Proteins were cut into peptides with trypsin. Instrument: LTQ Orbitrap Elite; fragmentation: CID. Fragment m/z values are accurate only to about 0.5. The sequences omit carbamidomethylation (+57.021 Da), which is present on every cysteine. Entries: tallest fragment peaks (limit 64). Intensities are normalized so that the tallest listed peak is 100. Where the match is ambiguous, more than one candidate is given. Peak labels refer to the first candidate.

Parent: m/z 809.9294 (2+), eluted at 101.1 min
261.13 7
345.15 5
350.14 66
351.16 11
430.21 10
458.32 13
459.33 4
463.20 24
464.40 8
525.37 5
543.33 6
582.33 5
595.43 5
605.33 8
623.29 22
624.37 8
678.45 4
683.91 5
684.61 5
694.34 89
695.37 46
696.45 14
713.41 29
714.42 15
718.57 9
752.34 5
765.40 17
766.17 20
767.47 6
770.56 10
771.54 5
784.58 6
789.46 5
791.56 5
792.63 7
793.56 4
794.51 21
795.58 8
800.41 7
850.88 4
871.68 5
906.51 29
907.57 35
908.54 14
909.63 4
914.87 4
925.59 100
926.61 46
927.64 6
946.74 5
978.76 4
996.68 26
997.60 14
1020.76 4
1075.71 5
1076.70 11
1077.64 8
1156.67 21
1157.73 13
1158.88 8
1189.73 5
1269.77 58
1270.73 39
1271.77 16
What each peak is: 350.14 -> y(3), 351.16 -> y(3) 13C, 430.21 -> b(4), 463.20 -> y(4), 525.37 -> b(5)-H2O, 543.33 -> b(5), 582.33 -> b(6)-H2O, 605.33 -> y(5)-H2O, 623.29 -> y(5), 624.37 -> y(5) 13C, 683.91 -> b(13) 2+, 694.34 -> y(6), 695.37 -> y(6) 13C, 713.41 -> b(7), 714.42 -> b(7) 13C, 765.40 -> b(14) 2+, 784.58 -> a(8), 789.46 -> y(7)-H2O, 794.51 -> b(8)-H2O, 795.58 -> b(8)-H2O 13C, 906.51 -> y(8), 907.57 -> b(9)-H2O, 925.59 -> b(9), 926.61 -> b(9) 13C, 996.68 -> b(10), 997.60 -> b(10) 13C, 1076.70 -> y(10), 1077.64 -> y(10) 13C, 1156.67 -> b(11), 1157.73 -> b(11) 13C, 1189.73 -> y(11), 1269.77 -> b(12), 1270.73 -> b(12) 13C
Possible identities:
  SK[Acetyl]GDLGLVIACLPYA: confident, 99%
Formula: C73H119N17O22S
Error: +0.4 ppm
Matched intensity: 78%
Bonds covered: 9 of 14
Cleavage: one end was not made by the enzyme